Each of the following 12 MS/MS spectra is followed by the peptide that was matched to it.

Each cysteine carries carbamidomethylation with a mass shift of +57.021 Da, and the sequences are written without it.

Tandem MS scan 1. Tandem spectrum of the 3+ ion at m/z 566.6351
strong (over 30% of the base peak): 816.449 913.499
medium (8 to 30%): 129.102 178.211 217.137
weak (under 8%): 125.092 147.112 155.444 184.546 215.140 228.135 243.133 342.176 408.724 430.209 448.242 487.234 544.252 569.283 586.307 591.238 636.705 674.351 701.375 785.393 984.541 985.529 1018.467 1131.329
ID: MINAGVQAPPETVAATK
Certainty: 90%
From protein: MICOS complex subunit MIC60 (LOC113494706, A0A7E5VKW5); Observed mass: 1696.883 Da
Assigned peaks: 147.112: y1 | 816.449: y8 | 408.724: y8²⁺ | 913.499: y9 | 984.541: y10 | 430.209: b4 | 487.234: b5 | 586.307: b6 | 785.393: b8 | 129.102: y1-H2O | 701.375: y7-H2O | 448.242: y9-H2O²⁺ | 569.283: b6-NH3 | 217.137: a2 | 228.135: int(IN) | 342.176: int(NAGV)

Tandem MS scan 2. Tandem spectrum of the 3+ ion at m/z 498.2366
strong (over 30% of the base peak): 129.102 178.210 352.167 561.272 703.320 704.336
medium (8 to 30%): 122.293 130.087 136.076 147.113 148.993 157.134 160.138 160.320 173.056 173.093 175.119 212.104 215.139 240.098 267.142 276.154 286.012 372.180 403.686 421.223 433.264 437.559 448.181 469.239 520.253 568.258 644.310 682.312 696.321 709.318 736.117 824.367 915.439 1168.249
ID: KM[Oxidation]GDITQPENKSE
Certainty: 90%
From protein: Succinyl-CoA:3-ketoacid-coenzyme A transferase (LOC113502260, A0A7E5WHC6); Observed mass: 1491.688 Da
Assigned peaks: 703.320: y6 | 352.167: y6²⁺ | 448.181: b4 | 561.272: b5 | 173.093: y3-H2O²⁺ | 644.310: b6-H2O | 469.239: int(PENK)

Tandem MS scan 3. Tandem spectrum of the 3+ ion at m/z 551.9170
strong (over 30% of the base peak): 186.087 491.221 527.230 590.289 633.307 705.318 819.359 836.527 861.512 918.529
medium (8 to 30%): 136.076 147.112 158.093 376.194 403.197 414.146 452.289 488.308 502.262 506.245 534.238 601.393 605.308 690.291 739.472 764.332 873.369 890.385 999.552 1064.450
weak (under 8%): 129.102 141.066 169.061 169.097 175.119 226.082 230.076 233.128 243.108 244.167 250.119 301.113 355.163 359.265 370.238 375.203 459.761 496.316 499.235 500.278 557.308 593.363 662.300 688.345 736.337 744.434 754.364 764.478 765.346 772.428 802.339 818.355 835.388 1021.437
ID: MPTGFVMANDVDNSR
Certainty: 99%
Observed mass: 1652.729 Da
Assigned peaks: 175.119: y1 | 376.194: y3 | 491.221: y4 | 590.289: y5 | 705.318: y6 | 819.359: y7 | 1021.437: y9 | 534.238: b5 | 633.307: b6 | 835.388: b8 | 1064.450: b10 | 158.093: y1-NH3 | 802.339: y7-NH3 | 873.369: y8-NH3 | 506.245: a5 | 605.308: a6 | 186.087: int(AN) | 230.076: int(ND) | 301.113: int(AND) | 403.197: int(PTGF)

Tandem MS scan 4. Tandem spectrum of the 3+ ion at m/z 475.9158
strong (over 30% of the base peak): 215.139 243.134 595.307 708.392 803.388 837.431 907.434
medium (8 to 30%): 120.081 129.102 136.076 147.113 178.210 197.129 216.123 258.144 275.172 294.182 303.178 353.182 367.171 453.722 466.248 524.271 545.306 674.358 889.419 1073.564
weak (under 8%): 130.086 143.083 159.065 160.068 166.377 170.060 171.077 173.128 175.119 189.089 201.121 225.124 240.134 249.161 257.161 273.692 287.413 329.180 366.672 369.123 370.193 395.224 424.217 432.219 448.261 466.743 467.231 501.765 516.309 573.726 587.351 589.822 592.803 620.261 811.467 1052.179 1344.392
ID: [Gln->pyro-Glu]-QLQAAKEELEQR
Certainty: 99%
Observed mass: 1424.726 Da
Assigned peaks: 175.119: y1 | 303.178: y2 | 432.219: y3 | 545.306: y4 | 674.358: y5 | 803.388: y6 | 466.248: y7²⁺ | 501.765: y8²⁺ | 1073.564: y9 | 225.124: b2 | 353.182: b3 | 424.217: b4 | 592.803: y10-NH3²⁺ | 197.129: a2 | 329.180: int(AKE)

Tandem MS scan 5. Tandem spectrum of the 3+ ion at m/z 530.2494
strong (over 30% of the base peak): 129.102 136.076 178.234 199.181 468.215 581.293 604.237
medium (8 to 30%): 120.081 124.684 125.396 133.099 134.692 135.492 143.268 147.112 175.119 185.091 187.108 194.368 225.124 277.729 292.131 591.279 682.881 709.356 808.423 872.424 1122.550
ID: DAM[Oxidation]GNVLYQLSSM[Oxidation]K
Certainty: 90%
Observed mass: 1587.726 Da
Assigned peaks: 147.112: y1 | 468.215: y4 | 581.293: y5 | 709.356: y6 | 872.424: y7 | 604.237: b6 | 129.102: y1-H2O | 808.423: y7-CH4SO | 292.131: int(YQ) | 136.076: immonium Y

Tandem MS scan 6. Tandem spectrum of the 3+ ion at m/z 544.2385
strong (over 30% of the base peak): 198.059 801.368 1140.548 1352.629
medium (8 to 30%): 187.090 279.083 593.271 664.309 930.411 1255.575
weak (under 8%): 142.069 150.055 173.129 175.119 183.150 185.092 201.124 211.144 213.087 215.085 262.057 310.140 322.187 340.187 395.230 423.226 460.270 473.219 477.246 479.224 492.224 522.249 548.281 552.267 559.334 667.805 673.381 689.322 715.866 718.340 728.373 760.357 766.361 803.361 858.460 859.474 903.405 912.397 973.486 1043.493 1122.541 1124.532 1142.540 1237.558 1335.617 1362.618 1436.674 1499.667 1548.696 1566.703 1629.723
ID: MM[Oxidation]PDPLEHATGMER
Certainty: 90%
Alternative assignments: M[Oxidation]MPDPLEHATGMER [5%]
Observed mass: 1629.694 Da
Assigned peaks under the best match: 175.119: y1 | 492.224: y4 | 593.271: y5 | 664.309: y6 | 801.368: y7 | 930.411: y8 | 1043.493: y9 | 522.249: y9²⁺ | 1140.548: y10 | 1255.575: y11 | 1352.629: y12 | 1499.667: y13 | 279.083: b2 | 912.397: y8-H2O | 1122.541: y10-H2O | 1237.558: y11-H2O | 215.085: b2-CH4SO | 903.405: b8-CH4SO | 183.150: int(PL-CO) | 185.092: int(PD-CO) | 211.144: int(PL) | 213.087: int(PD) | 310.140: int(PDP) | 340.187: int(PLE) | 423.226: int(PDPL) | 477.246: int(PLEH) | 548.281: int(PLEHA) | 552.267: int(PDPLE) | 689.322: int(PDPLEH)

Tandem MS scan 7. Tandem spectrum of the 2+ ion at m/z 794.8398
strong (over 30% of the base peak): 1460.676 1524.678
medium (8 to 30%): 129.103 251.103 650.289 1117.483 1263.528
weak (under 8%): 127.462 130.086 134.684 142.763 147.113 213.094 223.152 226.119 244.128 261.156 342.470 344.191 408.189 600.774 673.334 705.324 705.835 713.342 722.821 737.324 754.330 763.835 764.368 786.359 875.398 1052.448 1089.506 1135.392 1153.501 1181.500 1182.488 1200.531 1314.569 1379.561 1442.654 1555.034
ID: DYGGTRPSM[Oxidation]AEM[Oxidation]NK
Certainty: 90%
From protein: Alpha-tocopherol transfer protein-like (LOC113506549, A0A7E5WWH2); Observed mass: 1587.665 Da
Assigned peaks: 147.113: y1 | 261.156: y2 | 408.189: y3 | 737.324: y13²⁺ | 650.289: b6 | 1052.448: b10 | 1181.500: b11 | 129.103: y1-H2O | 130.086: y1-NH3 | 244.128: y2-NH3 | 344.191: y3-CH4SO | 875.398: y8-CH4SO | 705.324: y13-CH4SO²⁺ | 251.103: a2 | 1153.501: a11

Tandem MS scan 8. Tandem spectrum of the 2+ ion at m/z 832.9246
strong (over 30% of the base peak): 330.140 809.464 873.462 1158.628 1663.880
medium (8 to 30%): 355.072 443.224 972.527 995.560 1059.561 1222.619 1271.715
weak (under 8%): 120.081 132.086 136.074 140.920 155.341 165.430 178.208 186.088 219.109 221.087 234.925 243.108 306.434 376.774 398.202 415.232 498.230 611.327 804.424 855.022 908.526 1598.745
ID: SGGQIYSVPIGGM[Oxidation]VQR
Certainty: 90%
From protein: proteasome endopeptidase complex (LOC113492907, A0A7E5VDS5); Observed mass: 1663.835 Da
Assigned peaks: 873.462: y8 | 972.527: y9 | 1222.619: y11 | 330.140: b4 | 443.224: b5 | 809.464: y8-CH4SO | 908.526: y9-CH4SO | 995.560: y10-CH4SO | 1158.628: y11-CH4SO | 1271.715: y12-CH4SO | 415.232: a5 | 243.108: int(GGQ) | 136.074: immonium Y

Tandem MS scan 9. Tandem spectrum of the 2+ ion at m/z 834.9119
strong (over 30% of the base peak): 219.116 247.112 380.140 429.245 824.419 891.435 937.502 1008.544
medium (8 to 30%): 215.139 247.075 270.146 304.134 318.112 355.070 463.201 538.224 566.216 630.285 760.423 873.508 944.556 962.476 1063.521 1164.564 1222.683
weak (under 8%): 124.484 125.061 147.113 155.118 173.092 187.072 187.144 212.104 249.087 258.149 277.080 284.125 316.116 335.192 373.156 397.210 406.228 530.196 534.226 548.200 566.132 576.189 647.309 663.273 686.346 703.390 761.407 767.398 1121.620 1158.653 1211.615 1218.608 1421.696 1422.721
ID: MDAETLALGTM[Oxidation]IATSK
Certainty: 99%
Observed mass: 1667.809 Da
Assigned peaks: 147.113: y1 | 335.192: y3 | 406.228: y4 | 767.398: y7 | 824.419: y8 | 937.502: y9 | 1008.544: y10 | 1121.620: y11 | 1222.683: y12 | 247.075: b2 | 318.112: b3 | 548.200: b5 | 760.423: y8-CH4SO | 873.508: y9-CH4SO | 530.196: b5-H2O | 316.116: int(DAE)

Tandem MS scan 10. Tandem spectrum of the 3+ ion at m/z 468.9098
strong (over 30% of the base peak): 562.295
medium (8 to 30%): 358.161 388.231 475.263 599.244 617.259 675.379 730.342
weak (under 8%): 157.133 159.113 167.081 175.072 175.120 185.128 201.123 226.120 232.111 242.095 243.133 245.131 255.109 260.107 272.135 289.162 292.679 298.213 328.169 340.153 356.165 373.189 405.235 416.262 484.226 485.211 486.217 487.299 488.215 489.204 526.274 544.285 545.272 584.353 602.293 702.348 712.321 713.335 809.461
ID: QMIEDLISSVNR
Certainty: 99%
Observed mass: 1403.708 Da
Assigned peaks: 175.120: y1 | 289.162: y2 | 388.231: y3 | 475.263: y4 | 562.295: y5 | 675.379: y6 | 260.107: b2 | 373.189: b3 | 617.259: b5 | 730.342: b6 | 272.135: y2-NH3 | 544.285: y5-H2O | 545.272: y5-NH3 | 242.095: b2-H2O | 356.165: b3-NH3 | 484.226: b4-H2O | 485.211: b4-NH3 | 599.244: b5-H2O | 232.111: a2 | 702.348: a6 | 175.072: int(SS) | 201.123: int(IS) | 243.133: int(IE) | 245.131: int(MI) | 340.153: int(IED-H2O) | 358.161: int(IED) | 489.204: int(MIED)

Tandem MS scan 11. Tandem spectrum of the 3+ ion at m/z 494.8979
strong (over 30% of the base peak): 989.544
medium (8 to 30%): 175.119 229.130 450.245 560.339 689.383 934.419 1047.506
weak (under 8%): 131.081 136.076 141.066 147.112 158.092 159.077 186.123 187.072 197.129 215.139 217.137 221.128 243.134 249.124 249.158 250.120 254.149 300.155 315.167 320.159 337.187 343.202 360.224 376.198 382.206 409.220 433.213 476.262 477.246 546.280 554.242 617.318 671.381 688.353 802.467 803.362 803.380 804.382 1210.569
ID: ASNYLMDAAHSFR
Certainty: 99%
Observed mass: 1481.672 Da
Assigned peaks: 175.119: y1 | 409.220: y3 | 546.280: y4 | 617.318: y5 | 688.353: y6 | 803.380: y7 | 934.419: y8 | 1047.506: y9 | 1210.569: y10 | 159.077: b2 | 158.092: y1-NH3 | 300.155: y5-H2O²⁺ | 141.066: b2-H2O | 131.081: a2 | 136.076: immonium Y

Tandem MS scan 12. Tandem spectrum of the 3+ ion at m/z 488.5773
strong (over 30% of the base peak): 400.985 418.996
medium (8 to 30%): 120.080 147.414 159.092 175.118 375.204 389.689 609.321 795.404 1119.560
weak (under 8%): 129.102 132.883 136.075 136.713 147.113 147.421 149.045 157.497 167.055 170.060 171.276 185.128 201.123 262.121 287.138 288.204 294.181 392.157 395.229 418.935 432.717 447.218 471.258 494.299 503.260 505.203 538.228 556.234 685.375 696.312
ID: QGPSGELWDVTFK
Certainty: 99%
From protein: Flavin-containing monooxygenase (LOC113494838, A0A7E5VLR0); Observed mass: 1462.710 Da
Assigned peaks: 147.113: y1 | 294.181: y2 | 395.229: y3 | 494.299: y4 | 609.321: y5 | 795.404: y6 | 556.234: b6 | 129.102: y1-H2O | 389.689: y6-NH3²⁺ | 538.228: b6-H2O | 120.080: immonium F | 159.092: immonium W

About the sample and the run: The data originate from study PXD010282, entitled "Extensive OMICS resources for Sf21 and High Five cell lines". The study covers Spodoptera frugiperda and Trichoplusia ni. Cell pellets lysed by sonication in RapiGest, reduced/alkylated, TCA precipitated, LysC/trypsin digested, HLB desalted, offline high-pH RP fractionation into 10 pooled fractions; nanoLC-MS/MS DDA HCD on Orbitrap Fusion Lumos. Protease: trypsin. Where isotope peaks gave a fragment's charge, it was converted to its singly charged m/z.